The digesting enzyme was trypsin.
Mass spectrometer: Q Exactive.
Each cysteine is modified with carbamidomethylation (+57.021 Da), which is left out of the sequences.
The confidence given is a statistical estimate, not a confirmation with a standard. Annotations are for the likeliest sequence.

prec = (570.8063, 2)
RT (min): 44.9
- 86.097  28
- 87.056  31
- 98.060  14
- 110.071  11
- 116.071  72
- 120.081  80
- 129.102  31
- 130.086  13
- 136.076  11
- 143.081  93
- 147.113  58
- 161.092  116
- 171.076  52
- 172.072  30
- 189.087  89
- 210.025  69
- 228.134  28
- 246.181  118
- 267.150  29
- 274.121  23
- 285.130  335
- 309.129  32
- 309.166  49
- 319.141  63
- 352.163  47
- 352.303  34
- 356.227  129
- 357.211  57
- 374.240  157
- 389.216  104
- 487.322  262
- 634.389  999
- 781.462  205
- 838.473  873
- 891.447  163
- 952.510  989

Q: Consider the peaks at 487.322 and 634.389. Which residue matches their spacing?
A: It works out to 147.067, which fits phenylalanine (F) (residue mass 147.068).

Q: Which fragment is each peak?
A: immonium L/I = 86.097 | immonium N = 87.056 | immonium F = 120.081 | y1-H2O = 129.102 | y1-NH3 = 130.086 | y1 = 147.113 | a2 = 161.092 | b2-H2O = 171.076 | internal NG = 172.072 | b2 = 189.087 | internal QV = 228.134 | y2 = 246.181 | internal NGF = 319.141 | internal GFF = 352.163 | y3-H2O = 356.227 | y3-NH3 = 357.211 | y3 = 374.240 | internal FLQ = 389.216 | y4 = 487.322 | y5 = 634.389 | y6 = 781.462 | y7 = 838.473 | y8 = 952.510

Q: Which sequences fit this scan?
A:
1. STNGFFLQVK	99%

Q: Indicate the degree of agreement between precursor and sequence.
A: With a calculated m/z of 570.8060, the error comes to +0.5 ppm.

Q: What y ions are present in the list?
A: y1, y2, y3, y4, y5, y6, y7 and y8.

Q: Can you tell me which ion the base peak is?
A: You are looking at y5 at m/z 634.389, which corresponds to the last 5 residues (FLQVK), charge 1+.

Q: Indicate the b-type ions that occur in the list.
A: b2.